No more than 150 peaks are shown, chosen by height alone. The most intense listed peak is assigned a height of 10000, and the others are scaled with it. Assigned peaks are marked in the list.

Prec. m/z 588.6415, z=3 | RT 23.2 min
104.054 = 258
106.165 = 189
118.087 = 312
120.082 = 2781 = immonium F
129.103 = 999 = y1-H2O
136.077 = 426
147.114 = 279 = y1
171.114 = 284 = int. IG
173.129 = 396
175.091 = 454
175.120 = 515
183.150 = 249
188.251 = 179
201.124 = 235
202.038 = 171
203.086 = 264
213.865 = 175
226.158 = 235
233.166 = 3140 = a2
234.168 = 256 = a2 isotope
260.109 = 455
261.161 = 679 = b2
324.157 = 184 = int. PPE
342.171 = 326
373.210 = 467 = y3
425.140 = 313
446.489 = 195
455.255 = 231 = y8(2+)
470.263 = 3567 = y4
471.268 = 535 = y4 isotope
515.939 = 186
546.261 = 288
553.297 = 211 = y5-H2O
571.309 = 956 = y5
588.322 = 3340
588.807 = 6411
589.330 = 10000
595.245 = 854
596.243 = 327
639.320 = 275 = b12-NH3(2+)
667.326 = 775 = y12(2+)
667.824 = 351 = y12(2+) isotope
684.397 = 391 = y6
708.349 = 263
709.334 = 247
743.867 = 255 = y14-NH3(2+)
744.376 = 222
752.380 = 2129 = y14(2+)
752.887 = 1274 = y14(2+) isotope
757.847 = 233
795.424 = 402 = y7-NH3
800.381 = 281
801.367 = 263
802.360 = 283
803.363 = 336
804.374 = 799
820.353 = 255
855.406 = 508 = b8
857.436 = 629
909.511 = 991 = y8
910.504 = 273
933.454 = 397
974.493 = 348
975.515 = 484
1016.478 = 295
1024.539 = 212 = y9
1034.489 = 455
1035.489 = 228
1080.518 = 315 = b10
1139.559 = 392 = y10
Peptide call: FIGIGHDDPQITPPEK (prob. 99%)
Mods: none
Formula: C80H122N20O25
Error: +7.7 ppm
Share of listed intensity explained: 41%
Cleavages seen: 10 of 15

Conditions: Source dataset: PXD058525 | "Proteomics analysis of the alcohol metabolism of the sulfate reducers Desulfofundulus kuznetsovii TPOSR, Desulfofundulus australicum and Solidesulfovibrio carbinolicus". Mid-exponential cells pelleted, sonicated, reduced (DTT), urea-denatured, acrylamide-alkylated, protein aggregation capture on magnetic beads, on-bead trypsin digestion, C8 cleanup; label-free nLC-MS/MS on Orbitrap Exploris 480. Digest: trypsin. Peptides were fragmented with HCD and the spectra were recorded on Orbitrap Exploris 480.